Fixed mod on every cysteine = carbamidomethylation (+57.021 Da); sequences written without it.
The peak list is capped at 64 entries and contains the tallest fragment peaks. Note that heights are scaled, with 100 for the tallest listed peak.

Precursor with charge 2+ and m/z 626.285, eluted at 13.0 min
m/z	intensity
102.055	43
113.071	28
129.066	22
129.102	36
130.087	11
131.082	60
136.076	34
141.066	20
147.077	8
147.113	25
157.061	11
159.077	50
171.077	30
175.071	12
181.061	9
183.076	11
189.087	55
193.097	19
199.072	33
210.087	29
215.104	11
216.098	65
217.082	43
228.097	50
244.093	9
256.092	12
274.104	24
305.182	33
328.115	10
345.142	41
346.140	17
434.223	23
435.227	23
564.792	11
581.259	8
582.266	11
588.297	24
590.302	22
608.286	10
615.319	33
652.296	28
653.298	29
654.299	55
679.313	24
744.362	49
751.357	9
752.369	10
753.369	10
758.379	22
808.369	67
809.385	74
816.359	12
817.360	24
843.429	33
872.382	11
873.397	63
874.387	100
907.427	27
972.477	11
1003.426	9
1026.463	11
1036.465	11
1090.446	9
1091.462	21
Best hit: TNEVEAM(+15.99)NTAR 0.99
Mods: oxidation on M7 | Calculated mass: 1250.5561 Da | Share of listed intensity explained: 26% | Taxon: Chlorella vulgaris
What each peak is:
102.055	43	immonium E
113.071	28	n/a
129.066	22	n/a
129.102	36	n/a
130.087	11	n/a
131.082	60	n/a
136.076	34	n/a
141.066	20	n/a
147.077	8	n/a
147.113	25	n/a
157.061	11	n/a
159.077	50	n/a
171.077	30	n/a
175.071	12	n/a
181.061	9	n/a
183.076	11	n/a
189.087	55	n/a
193.097	19	n/a
199.072	33	b2-17
210.087	29	n/a
215.104	11	n/a
216.098	65	b2
217.082	43	n/a
228.097	50	n/a
244.093	9	n/a
256.092	12	n/a
274.104	24	n/a
305.182	33	n/a
328.115	10	b3-17
345.142	41	b3
346.140	17	n/a
434.223	23	n/a
435.227	23	n/a
564.792	11	n/a
581.259	8	n/a
582.266	11	n/a
588.297	24	n/a
590.302	22	n/a
608.286	10	y5
615.319	33	y6-64
652.296	28	n/a
653.298	29	n/a
654.299	55	n/a
679.313	24	y6
744.362	49	y7-64
751.357	9	n/a
752.369	10	n/a
753.369	10	n/a
758.379	22	n/a
808.369	67	y7
809.385	74	n/a
816.359	12	n/a
817.360	24	n/a
843.429	33	y8-64
872.382	11	n/a
873.397	63	n/a
874.387	100	n/a
907.427	27	y8
972.477	11	y9-64
1003.426	9	n/a
1026.463	11	n/a
1036.465	11	y9
1090.446	9	n/a
1091.462	21	n/a

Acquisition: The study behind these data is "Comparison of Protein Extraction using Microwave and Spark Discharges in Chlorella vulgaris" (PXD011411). The sample was obtained from Chlorella vulgaris. Sample conditions: material: whole cells; treatment: spark discharge; extract: pellet; time: directly processed. The sample was digested using trypsin. Instrument: Q Exactive (fragmentation by HCD).